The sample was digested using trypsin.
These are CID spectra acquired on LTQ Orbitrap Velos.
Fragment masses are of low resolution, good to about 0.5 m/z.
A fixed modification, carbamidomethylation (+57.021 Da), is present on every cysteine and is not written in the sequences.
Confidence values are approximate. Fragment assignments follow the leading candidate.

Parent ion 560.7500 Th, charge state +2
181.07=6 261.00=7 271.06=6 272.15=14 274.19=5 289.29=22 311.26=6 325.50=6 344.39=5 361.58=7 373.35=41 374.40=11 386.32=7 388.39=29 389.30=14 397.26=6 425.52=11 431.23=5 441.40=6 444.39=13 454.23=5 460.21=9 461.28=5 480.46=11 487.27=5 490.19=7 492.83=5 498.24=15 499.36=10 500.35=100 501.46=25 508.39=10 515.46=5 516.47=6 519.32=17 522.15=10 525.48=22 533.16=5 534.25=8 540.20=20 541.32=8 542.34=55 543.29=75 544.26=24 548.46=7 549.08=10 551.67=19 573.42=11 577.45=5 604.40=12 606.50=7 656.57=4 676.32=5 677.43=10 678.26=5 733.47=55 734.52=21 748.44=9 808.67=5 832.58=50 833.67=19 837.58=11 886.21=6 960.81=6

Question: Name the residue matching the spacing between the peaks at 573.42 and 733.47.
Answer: The step is 160.05; cysteine (C) with carbamidomethylation has residue mass 160.03 and matches it.

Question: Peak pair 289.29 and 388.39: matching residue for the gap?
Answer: The two peaks differ by 99.10; this matches valine (V), residue mass 99.07.

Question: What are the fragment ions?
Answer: 373.35 [y3] | 444.39 [y4] | 573.42 [y5] | 733.47 [y6] | 832.58 [y7] | 289.29 [b2] | 388.39 [b3] | 548.46 [b4] | 677.43 [b5] | 748.44 [b6] | 272.15 [b2-NH3] | 551.67 [precursor-H2O^2] | 374.40 [y3 13C] | 678.26 [b5 13C] | 734.52 [y6 13C] | 833.67 [y7 13C]

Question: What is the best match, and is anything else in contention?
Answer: CQVCEAPTR
Match probability: 99%

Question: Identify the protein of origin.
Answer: Collagen IV NC1 domain-containing protein (A0A8R2LTC3), residues 1632 to 1640.